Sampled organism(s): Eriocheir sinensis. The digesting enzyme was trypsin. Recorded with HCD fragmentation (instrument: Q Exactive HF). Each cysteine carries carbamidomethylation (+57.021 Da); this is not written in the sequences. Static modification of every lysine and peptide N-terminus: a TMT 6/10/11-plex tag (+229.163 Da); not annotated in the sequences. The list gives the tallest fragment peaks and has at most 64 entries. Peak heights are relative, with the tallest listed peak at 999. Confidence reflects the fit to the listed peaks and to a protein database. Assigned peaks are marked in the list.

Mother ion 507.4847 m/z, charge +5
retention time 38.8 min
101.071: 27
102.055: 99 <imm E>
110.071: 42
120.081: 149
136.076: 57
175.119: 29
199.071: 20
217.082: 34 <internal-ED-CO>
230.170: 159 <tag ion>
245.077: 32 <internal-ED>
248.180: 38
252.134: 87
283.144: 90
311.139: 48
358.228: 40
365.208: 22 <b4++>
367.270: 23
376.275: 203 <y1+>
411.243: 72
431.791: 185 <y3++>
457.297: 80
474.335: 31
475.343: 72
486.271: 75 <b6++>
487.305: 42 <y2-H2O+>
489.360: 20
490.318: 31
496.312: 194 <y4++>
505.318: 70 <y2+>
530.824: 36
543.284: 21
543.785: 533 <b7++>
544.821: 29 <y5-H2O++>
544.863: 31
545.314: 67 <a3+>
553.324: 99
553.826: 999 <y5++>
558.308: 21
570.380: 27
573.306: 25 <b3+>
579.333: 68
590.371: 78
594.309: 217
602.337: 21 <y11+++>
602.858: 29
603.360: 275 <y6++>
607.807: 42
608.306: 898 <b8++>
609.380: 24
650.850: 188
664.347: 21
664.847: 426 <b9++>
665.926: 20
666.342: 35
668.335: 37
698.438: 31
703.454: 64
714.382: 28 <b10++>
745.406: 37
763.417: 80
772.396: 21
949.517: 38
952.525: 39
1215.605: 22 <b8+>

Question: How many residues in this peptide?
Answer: A total of 15 residues.

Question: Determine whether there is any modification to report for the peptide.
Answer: Yes, it is modified: deamidation on N11.

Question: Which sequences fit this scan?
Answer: EVDRLEDELVN[Deamidated]EKEK
Assignment confidence: 0.99